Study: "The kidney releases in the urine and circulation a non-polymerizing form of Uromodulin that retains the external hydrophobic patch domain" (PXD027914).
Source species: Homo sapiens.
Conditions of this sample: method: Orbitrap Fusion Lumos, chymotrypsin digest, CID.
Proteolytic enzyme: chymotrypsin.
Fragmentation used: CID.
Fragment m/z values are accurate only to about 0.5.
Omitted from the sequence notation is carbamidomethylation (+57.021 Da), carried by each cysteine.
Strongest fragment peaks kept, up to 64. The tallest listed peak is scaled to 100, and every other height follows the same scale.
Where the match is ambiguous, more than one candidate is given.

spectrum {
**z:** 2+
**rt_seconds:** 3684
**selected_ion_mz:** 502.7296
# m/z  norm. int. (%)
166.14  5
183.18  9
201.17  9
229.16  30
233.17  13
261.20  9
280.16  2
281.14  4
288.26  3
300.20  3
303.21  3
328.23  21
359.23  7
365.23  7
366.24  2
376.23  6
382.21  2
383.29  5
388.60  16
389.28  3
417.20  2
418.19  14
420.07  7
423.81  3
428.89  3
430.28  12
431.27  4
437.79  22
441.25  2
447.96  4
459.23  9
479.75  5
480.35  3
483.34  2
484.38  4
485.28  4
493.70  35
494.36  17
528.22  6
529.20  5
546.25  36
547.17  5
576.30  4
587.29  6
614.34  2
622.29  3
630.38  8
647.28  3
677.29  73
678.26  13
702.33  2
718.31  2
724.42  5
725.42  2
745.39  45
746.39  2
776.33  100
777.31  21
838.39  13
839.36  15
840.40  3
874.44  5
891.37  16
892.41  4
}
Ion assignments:
  166.14 y1
  303.21 y2
  418.19 y3
  546.25 y4
  677.29 y5
  776.33 y6
  388.60 y6²⁺
  891.37 y7
  229.16 b2
  328.23 b3
  459.23 b4
  587.29 b5
  702.33 b6
  839.36 b7
  528.22 y4-H2O
  874.44 y7-NH3
  441.25 b4-H2O
  201.17 a2
  300.20 a3
  493.70 precursor-H2O²⁺
  547.17 y4 iso1
  678.26 y5 iso1
  777.31 y6 iso1
  840.40 b7 iso1
  892.41 y7 iso1
Candidate sequences: {"LDVMQDHF": "almost certain, 99%"}
Chemical formula: C44H65N11O14S; Monoisotopic mass: 1003.4433 Da; Intensity explained: 63%; Bond coverage: 7 of 7; Protein match: Clusterin (CLU, P10909); Organism: Homo sapiens; Precursor neutral mass: 1003.445 Da; Peptide ends: one end was not made by the enzyme